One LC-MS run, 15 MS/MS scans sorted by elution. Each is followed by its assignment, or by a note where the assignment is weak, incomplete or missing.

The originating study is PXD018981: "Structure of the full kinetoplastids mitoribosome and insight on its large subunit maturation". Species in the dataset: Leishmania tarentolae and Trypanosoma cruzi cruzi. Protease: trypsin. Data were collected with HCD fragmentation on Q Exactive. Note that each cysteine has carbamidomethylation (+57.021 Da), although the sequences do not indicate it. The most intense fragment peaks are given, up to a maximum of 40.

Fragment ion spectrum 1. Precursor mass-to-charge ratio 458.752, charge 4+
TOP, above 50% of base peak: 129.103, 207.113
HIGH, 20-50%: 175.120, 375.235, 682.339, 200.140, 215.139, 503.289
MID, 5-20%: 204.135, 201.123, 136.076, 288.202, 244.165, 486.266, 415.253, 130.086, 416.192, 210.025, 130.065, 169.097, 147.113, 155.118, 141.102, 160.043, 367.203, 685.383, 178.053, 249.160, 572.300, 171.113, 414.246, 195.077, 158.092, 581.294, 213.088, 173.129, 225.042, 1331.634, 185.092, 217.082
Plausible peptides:
#1 RPGNFIKSPTETQSLR via the M+1 peak [strong]
Modifications: none | Monoisotopic mass: 1829.9748 Da | Protein match: Uncharacterized protein (LtaPh_1612200, A0A640KCQ4) | Species: Leishmania tarentolae | Precursor neutral mass: 1830.979 Da (M+1 peak) | Order taken from the database: R1-F5, K7-T10, E11-T12
Interpreted peaks: y(1) at 175.120; y(3) at 375.235; y(4) at 503.289; y(2) at 288.202; b(13)+++ at 486.266; y(6)++ at 367.203; b(6) at 685.383; b(5) at 572.300; y(1)-NH3 at 158.092

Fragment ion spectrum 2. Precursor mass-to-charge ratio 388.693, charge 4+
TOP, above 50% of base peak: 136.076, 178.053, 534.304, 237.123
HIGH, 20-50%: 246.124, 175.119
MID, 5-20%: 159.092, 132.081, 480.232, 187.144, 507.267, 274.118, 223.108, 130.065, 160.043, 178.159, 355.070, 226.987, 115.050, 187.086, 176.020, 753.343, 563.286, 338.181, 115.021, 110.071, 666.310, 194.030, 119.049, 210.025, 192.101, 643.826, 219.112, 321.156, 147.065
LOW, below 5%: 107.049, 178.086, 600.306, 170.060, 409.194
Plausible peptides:
#1 TYSWAHRDPVYR via the M+1 peak [very strong]
Modifications: none | Monoisotopic mass: 1549.7426 Da | Protein match: Ribosomal protein L2, putative (LtaPh_0802700, A0A640KEJ0) | Species: Leishmania tarentolae | Precursor neutral mass: 1550.743 Da (M+1 peak) | Order taken from the database: T1-Y2, A5-D8, P9-V10
Interpreted peaks: immonium Y at 136.076; y(4) at 534.304; a(2) at 237.123; int SW-CO at 246.124; y(1) at 175.119; immonium W at 159.092; int AHRD at 480.232; y(8)++ at 507.267; int SW at 274.118; y(2) at 338.181; immonium H at 110.071; y(10)++ at 643.826; y(2)-NH3 at 321.156; y(9)++ at 600.306; int HRD at 409.194

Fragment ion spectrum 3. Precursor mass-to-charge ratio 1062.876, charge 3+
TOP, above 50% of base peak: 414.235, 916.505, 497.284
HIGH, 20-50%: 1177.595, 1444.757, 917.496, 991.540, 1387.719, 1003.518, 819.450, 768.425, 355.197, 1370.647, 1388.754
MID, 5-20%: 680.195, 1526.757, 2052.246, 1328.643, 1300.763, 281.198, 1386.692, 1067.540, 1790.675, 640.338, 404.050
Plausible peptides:
#1 GKLDPEKPSDTSDGVSKGPLSSSPPPQPPQR via the M+1 peak [strong]
Modifications: none | Monoisotopic mass: 3184.6000 Da | Protein match: Uncharacterized protein (LtaPh_2808600, A0A640KKI8) | Species: Leishmania tarentolae | Precursor neutral mass: 3185.606 Da (M+1 peak) | Order taken from the database: G1-D4, P5-E6, P8-D10, T11-D13, G14-V15, S16-K17, P19-L20, P25-Q27, P28-R31
Interpreted peaks: b(4) at 414.235; y(8) at 916.505; y(4) at 497.284; y(11) at 1177.595; y(14) at 1444.757; y(13) at 1387.719; y(7) at 819.450; b(7) at 768.425; int PEK at 355.197; b(13) at 1370.647; b(15) at 1526.757; b(3)-H2O at 281.198; y(27)++ at 1386.692; b(10) at 1067.540; b(6) at 640.338

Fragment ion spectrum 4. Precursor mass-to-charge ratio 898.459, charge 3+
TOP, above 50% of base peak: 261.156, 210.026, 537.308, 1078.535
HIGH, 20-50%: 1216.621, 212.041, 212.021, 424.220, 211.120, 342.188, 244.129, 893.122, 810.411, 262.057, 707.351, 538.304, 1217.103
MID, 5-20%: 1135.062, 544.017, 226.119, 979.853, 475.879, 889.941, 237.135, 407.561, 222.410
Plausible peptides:
#1 ARNPQHTLRGEHSPLTSTGDLYNK via the M+1 peak [weak]
Precursor neutral mass: 2692.355 Da (M+1 peak)
Interpreted peaks: y(2) at 261.156; y(4) at 537.308; b(20)++ at 1078.535; b(22)++ at 1216.621; y(3) at 424.220; b(2)-NH3 at 211.120; b(3) at 342.188; y(2)-NH3 at 244.129; y(7) at 810.411; b(21)++ at 1135.062; int PQ at 226.119; b(16)-NH3++ at 889.941

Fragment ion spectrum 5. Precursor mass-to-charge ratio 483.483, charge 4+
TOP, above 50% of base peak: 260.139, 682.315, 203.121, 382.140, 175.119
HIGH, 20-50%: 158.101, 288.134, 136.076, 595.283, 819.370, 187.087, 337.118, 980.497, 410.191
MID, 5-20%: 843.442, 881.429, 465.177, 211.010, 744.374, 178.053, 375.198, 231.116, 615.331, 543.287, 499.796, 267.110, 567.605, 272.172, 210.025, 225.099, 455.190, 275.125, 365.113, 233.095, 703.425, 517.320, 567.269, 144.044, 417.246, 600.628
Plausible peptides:
#1 MVLRDMVEHHSGYAER via the M+1 peak [strong]
Modifications: none | Monoisotopic mass: 1928.8985 Da | Protein match: Uncharacterized protein (LtaPh_2205300, A0A640KGD8) | Species: Leishmania tarentolae | Precursor neutral mass: 1929.903 Da (M+1 peak) | Order taken from the database: M1-V2, L3-D5, M6-H9, G12-Y13, A14-E15
Interpreted peaks: y(6) at 682.315; a(2) at 203.121; y(1) at 175.119; immonium Y at 136.076; y(5) at 595.283; y(7) at 819.370; y(7)++ at 410.191; y(3) at 375.198; b(2) at 231.116; b(5) at 615.331; int EH at 267.110; y(14)+++ iso1 at 567.605; int HS at 225.099; int HH at 275.125; y(14)+++ at 567.269

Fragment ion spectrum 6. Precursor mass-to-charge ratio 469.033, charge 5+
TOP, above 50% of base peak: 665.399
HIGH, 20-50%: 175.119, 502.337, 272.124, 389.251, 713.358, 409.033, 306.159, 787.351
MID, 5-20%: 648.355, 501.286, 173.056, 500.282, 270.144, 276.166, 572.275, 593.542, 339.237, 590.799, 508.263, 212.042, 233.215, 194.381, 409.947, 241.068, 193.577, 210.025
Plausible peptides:
#1 AARGELDHIFSPMKSEQHMR via the M+1 peak [strong]
Modifications: none | Monoisotopic mass: 2339.1263 Da | Protein match: SAM-dependent MTase RsmB/NOP-type domain-containing protein (LtaPh_1712800, A0A640KE08) | Species: Leishmania tarentolae | Precursor neutral mass: 2340.129 Da (M+1 peak) | Order taken from the database: A1-D7, H8-S11, P12-K14, S15-H18
Interpreted peaks: y(1) at 175.119; b(7) at 713.358; y(2) at 306.159; y(6) at 787.351; y(9)++ at 572.275

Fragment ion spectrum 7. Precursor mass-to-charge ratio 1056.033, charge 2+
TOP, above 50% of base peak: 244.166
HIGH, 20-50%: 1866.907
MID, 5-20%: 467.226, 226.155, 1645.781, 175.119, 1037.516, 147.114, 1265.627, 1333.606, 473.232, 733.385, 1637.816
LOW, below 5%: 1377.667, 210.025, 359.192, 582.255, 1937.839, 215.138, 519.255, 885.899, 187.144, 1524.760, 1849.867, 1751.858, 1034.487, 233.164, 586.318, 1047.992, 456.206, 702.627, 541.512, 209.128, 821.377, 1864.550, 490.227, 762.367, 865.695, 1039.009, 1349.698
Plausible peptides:
#1 TLTGNN[+0.9840]GRFSNTIFINDPK via the M+1 peak [weak]
#2 TLTGN[+0.9840]NGRFSNTIFINDPK via the M+1 peak [very weak]
#3 TLTGNNGRFSN[+0.9840]TIFINDPK via the M+1 peak [very weak]
Protein match: Enoyl-CoA hydratase/isomerase domain-containing protein (LtaPh_3633800, A0A640KUU3) | Species: Leishmania tarentolae | Precursor neutral mass: 2110.051 Da (M+1 peak)
Interpreted peaks (best match): y(2) at 244.166; b(17) at 1866.907; y(2)-H2O at 226.155; y(1) at 147.114; y(4) at 473.232; y(6) at 733.385; b(15) at 1637.816; b(13) at 1377.667; y(3) at 359.192; b(2) at 215.138; a(2) at 187.144; b(14) at 1524.760; b(17)-NH3 at 1849.867; b(16) at 1751.858; y(5) at 586.318; y(4)-NH3 at 456.206; int FIND at 490.227

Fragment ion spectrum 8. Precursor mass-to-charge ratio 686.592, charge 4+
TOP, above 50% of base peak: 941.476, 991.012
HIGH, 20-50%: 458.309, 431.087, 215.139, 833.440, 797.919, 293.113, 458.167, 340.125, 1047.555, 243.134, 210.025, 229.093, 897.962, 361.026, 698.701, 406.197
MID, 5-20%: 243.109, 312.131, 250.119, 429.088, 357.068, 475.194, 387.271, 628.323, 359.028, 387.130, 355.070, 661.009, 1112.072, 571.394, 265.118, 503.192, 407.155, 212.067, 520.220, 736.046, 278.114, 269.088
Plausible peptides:
#1 AGNNYELVSEAGHEREATENLAVLR via the M+1 peak [strong]
Modifications: none | Monoisotopic mass: 2741.3369 Da | Protein match: Uncharacterized protein (LtaPh_3658400, A0A640L1K6) | Species: Leishmania tarentolae | Precursor neutral mass: 2742.339 Da (M+1 peak) | Order taken from the database: A1-N3, N4-Y5, G12-N20, V23-R25
Interpreted peaks: y(17)++ at 941.476; y(18)++ at 991.012; y(4) at 458.309; int EL-CO at 215.139; y(15)++ at 833.440; y(14)++ at 797.919; int YE at 293.113; b(4)-NH3 at 340.125; y(19)++ at 1047.555; int EL at 243.134; int NN at 229.093; y(16)++ at 897.962; y(19)+++ at 698.701; int YEL at 406.197; b(3) at 243.109; int NY-CO at 250.119; y(3) at 387.271; y(18)+++ at 661.009; y(20)++ at 1112.072; y(5) at 571.394; int YE-CO at 265.118; b(5)-NH3 at 503.192; int NYE at 407.155; b(5) at 520.220; int NY at 278.114

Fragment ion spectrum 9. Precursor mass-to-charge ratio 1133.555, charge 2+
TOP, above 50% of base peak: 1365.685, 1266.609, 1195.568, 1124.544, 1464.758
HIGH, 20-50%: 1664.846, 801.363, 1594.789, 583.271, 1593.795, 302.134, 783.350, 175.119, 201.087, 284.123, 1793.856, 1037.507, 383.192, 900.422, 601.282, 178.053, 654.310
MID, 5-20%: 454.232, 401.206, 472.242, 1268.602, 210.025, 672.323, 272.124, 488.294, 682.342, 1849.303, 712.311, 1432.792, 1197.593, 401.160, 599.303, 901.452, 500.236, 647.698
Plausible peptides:
#1 AETVAEAEVVAASTSTMENAKR via the M+1 peak [very strong]
Modifications: none | Monoisotopic mass: 2264.0954 Da | Protein match: tRNA/rRNA methyltransferase SpoU type domain-containing protein (LtaPh_2418100, A0A640KIY7) | Species: Leishmania tarentolae | Precursor neutral mass: 2265.095 Da (M+1 peak) | Order taken from the database: A1-E2, T14-E18, N19-K21
Interpreted peaks: y(13) at 1365.685; y(12) at 1266.609; y(11) at 1195.568; y(10) at 1124.544; y(14) at 1464.758; y(16) at 1664.846; b(8) at 801.363; y(15) iso1 at 1594.789; b(6)-H2O at 583.271; y(15) at 1593.795; b(3) at 302.134; b(8)-H2O at 783.350; y(1) at 175.119; b(2) at 201.087; b(3)-H2O at 284.123; y(17) at 1793.856; y(9) at 1037.507; b(4)-H2O at 383.192; b(9) at 900.422; b(6) at 601.282; b(7)-H2O at 654.310; b(5)-H2O at 454.232; b(4) at 401.206; b(5) at 472.242; b(7) at 672.323; int AEA at 272.124; y(4) at 488.294

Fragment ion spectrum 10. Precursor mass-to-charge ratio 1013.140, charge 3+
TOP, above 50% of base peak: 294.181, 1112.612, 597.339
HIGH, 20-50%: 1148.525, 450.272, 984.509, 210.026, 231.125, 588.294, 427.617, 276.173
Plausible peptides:
#1 LEAGRDTQLKHTEMYDGYTDDFGVFK via the M+1 peak [weak]
Precursor neutral mass: 3036.398 Da (M+1 peak)
Interpreted peaks: y(2) at 294.181; b(10) at 1112.612; y(5) at 597.339; y(10) at 1148.525; y(4) at 450.272; b(9) at 984.509; y(2)-H2O at 276.173

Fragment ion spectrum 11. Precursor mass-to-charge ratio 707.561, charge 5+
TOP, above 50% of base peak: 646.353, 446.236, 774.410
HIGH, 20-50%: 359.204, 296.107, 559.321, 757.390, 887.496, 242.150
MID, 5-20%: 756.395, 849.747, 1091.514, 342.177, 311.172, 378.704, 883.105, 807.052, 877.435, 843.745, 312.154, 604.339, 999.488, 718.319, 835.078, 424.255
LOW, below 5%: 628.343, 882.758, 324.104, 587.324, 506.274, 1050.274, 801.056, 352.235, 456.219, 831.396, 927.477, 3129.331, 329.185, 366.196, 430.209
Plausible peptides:
#1 QLKAYGGTFSQSIGERVDHAASDQVLQSLSPSR via the M+1 peak [moderate]
Precursor neutral mass: 3532.769 Da (M+1 peak)
Interpreted peaks: y(6) at 646.353; y(4) at 446.236; y(7) at 774.410; y(3) at 359.204; y(5) at 559.321; y(7)-NH3 at 757.390; y(8) at 887.496; b(2) at 242.150; y(7)-H2O at 756.395; b(24)+++ at 849.747; y(3)-NH3 at 342.177; y(7)-H2O++ at 378.704; b(4)-NH3 at 424.255; y(6)-H2O at 628.343; b(5)-NH3 at 587.324; b(3)-H2O at 352.235

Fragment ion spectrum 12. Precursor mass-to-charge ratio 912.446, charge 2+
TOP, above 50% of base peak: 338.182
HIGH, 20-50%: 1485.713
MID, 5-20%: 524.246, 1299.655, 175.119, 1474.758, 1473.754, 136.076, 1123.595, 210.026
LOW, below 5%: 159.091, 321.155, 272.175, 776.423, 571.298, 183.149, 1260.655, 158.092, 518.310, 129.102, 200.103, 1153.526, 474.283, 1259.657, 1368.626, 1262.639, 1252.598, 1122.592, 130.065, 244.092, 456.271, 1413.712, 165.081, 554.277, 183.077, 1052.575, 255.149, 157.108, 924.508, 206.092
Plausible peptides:
#1 WLRDVWSQIDADYR via the M+1 peak [strong]
Modifications: none | Monoisotopic mass: 1821.8798 Da | Protein match: Trichohyalin (LtaPh_2210000, A0A640KG94) | Species: Leishmania tarentolae | Precursor neutral mass: 1822.877 Da (M+1 peak) | Order taken from the database: W1-R3, W6-D10, A11-D12
Interpreted peaks: y(2) at 338.182; b(12) at 1485.713; y(4) at 524.246; b(10) at 1299.655; y(1) at 175.119; immonium Y at 136.076; immonium W at 159.091; y(2)-NH3 at 321.155; a(2) at 272.175; b(4) at 571.298; y(1)-NH3 at 158.092; y(9) at 1153.526; y(10) at 1252.598; b(3) at 456.271; b(4)-NH3 at 554.277; y(1)-H2O at 157.108

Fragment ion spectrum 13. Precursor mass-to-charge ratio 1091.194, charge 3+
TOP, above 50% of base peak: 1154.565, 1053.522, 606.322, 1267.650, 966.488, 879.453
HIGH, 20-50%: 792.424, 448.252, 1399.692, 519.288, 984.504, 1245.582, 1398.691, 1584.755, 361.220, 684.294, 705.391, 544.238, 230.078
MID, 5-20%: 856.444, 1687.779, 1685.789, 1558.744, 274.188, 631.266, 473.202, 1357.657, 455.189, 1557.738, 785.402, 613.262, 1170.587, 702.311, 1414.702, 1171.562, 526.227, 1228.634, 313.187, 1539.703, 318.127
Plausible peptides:
#1 DAAGSAASAPSKLTEEAQWMLTSSSSVSASSVR via the M+2 peak [very strong]
Modifications: none | Monoisotopic mass: 3268.5518 Da | Protein match: Pre-mRNA-processing factor 19 (LtaPh_2726100, A0A640KLK2) | Species: Leishmania tarentolae | Precursor neutral mass: 3270.560 Da (M+2 peak) | Order taken from the database: D1-A6, P10-T14, E16-A17, V32-R33
Interpreted peaks: y(12) at 1154.565; y(11) at 1053.522; y(6) at 606.322; y(13) at 1267.650; y(10) at 966.488; y(9) at 879.453; y(8) at 792.424; y(4) at 448.252; y(14) iso1 at 1399.692; y(5) at 519.288; y(14) at 1398.691; y(15) at 1584.755; y(3) at 361.220; b(9)-H2O at 684.294; y(7) at 705.391; b(7) at 544.238; b(18) at 1685.789; b(17) iso1 at 1558.744; y(2) at 274.188; b(8) at 631.266; b(6) at 473.202; b(15) at 1357.657; b(6)-H2O at 455.189; b(17) at 1557.738; b(8)-H2O at 613.262; b(9) at 702.311; b(7)-H2O at 526.227; b(14) at 1228.634; int PSK at 313.187; int WM at 318.127

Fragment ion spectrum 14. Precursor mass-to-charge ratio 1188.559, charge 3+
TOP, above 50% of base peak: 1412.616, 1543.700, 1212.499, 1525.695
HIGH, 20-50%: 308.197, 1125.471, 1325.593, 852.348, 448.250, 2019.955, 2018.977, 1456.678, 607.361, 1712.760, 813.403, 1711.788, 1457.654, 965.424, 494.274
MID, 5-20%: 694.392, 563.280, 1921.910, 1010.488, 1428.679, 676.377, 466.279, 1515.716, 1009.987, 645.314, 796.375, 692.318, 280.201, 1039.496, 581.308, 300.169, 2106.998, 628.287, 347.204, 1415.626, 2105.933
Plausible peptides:
#1 QSLCRPAPEGTCVSPPLWLSLSCLCEDTTAR via the M+2 peak [very strong]
Modifications: only the fixed ones | Monoisotopic mass: 3560.6520 Da | Protein match: Uncharacterized protein (LtaPh_3317300, A0A640KWM2) | Species: Leishmania tarentolae | Precursor neutral mass: 3562.655 Da (M+2 peak) | Order taken from the database: Q1-R5, P6-A7, P8-E9, G10-V13, P16-L17, T29-R31
Interpreted peaks: y(12) at 1412.616; b(14) at 1543.700; y(10) at 1212.499; y(13) at 1525.695; int PPL at 308.197; y(9) at 1125.471; y(11) at 1325.593; y(7) at 852.348; y(4) at 448.250; b(18)-NH3 at 2019.955; y(17) at 2018.977; b(13) at 1456.678; int PPLWL at 607.361; b(7) at 813.403; y(14) at 1711.788; y(8) at 965.424; int PPLW at 494.274; int PPLWLS at 694.392; y(5) at 563.280; y(16) at 1921.910; b(18)-NH3++ at 1010.488; a(13) at 1428.679; y(17)++ at 1009.987; b(5) at 645.314; b(7)-NH3 at 796.375; y(6) at 692.318; b(9) at 1039.496; int LW at 300.169; b(5)-NH3 at 628.287; y(3) at 347.204

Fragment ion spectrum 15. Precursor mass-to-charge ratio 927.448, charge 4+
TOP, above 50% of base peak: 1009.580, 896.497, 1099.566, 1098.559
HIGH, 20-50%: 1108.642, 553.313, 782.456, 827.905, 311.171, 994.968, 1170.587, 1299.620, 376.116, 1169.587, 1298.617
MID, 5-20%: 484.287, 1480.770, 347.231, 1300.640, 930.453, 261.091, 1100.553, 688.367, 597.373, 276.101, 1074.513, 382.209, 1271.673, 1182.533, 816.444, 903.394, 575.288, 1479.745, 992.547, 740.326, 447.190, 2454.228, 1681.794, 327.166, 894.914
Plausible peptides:
#1 SLMDKIAAEDYHELTAAEMEDAYVLNGQLHTVK via the M+1 peak [strong]
Modifications: none | Monoisotopic mass: 3704.7702 Da | Protein match: Uncharacterized protein (LtaPh_2716400, A0A640KKM9) | Species: Leishmania tarentolae | Precursor neutral mass: 3705.763 Da (M+1 peak) | Order taken from the database: S1-D4, A7-D10, Y11-A16, M19-D21, A22-Y23, G27-Q28, T31-K33
Interpreted peaks: y(9) at 1009.580; y(8) at 896.497; y(10) at 1108.642; y(7) at 782.456; b(18)++ at 994.968; int MED at 376.116; y(4) at 484.287; y(3) at 347.231; b(17)++ at 930.453; int EM at 261.091; b(6) at 688.367; y(5) at 597.373; b(10) at 1074.513; b(21)++ at 1182.533; b(5) at 575.288; y(9)-NH3 at 992.547; b(4) at 447.190; b(16)++ at 894.914